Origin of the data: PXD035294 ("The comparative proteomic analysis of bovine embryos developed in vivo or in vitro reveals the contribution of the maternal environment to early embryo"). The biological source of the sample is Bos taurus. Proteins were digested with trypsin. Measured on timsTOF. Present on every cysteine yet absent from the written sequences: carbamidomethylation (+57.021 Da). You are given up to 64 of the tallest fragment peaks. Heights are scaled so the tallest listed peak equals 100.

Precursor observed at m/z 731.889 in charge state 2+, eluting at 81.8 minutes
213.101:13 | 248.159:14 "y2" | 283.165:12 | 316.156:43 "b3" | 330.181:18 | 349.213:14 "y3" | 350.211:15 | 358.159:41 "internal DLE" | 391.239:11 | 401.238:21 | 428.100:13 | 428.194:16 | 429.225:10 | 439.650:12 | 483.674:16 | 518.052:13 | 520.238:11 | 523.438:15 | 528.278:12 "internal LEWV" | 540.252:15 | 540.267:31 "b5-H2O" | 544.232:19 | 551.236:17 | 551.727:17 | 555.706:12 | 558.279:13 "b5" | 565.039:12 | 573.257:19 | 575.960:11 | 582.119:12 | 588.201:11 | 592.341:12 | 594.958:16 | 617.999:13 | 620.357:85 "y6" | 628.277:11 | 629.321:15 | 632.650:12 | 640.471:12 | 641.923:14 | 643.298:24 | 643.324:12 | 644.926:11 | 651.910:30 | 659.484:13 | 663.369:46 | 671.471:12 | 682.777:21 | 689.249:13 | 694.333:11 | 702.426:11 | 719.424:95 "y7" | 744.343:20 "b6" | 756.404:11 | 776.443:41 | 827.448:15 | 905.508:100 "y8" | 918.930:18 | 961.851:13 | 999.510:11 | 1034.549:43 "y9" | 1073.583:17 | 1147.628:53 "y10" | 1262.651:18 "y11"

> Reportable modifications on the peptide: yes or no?
Modifications to report: none.

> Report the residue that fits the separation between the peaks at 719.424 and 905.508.
Spacing 186.084 -> tryptophan (W), residue mass 186.079.

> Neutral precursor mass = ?
A neutral mass of 1461.763 Da follows from (m/z − 1.00728) × 2.

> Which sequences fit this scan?
TVDLEWVISATTK
Posterior probability: 99%
Other possibilities: none

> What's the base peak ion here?
Peak m/z 905.508 -> y8: the last 8 residues (WVISATTK), charge 1+.